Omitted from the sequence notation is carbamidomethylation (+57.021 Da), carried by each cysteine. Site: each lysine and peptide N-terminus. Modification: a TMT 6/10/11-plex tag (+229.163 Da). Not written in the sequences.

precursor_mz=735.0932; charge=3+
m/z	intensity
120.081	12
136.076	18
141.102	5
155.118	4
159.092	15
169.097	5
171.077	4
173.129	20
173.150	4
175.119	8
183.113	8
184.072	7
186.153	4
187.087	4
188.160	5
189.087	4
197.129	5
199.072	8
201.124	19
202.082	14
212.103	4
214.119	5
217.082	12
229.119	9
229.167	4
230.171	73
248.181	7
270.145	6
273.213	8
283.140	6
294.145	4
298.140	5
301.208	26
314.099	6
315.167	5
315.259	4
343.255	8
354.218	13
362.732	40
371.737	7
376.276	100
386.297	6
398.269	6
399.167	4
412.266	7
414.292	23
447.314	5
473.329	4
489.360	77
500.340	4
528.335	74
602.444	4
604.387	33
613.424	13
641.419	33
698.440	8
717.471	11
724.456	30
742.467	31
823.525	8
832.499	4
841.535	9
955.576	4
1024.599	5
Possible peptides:
1) AINITVNSLDTDLDLK (secure, 99%)
Modifications: only the fixed ones | Theoretical neutral mass: 2202.2513 Da | Error: +2.9 ppm | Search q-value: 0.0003 | Observed mass: 2202.258 Da
Peak identities:
mz,ion
173.129,int. TV-CO
183.113,int. TV-H2O
184.072,int. NS-H2O
189.087,int. DT-CO
199.072,int. DT-H2O
201.124,int. TV
202.082,int. NS
214.119,int. VN
217.082,int. DT
229.119,int. LD
230.171,cleaved tag
273.213,a1
301.208,b1
315.167,int. TVN
376.276,y1
386.297,a2
414.292,b2
489.360,y2
500.340,a3
528.335,b3
604.387,y3
613.424,a4
641.419,b4
717.471,y4
724.456,b5-H2O
742.467,b5
823.525,b6-H2O
832.499,y5
841.535,b6
955.576,b7
1024.599,b8-H2O

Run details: The sample was taken from Emiliania huxleyi. The protein sample was treated with trypsin for digestion. Instrument: Q Exactive HF; fragmentation: HCD.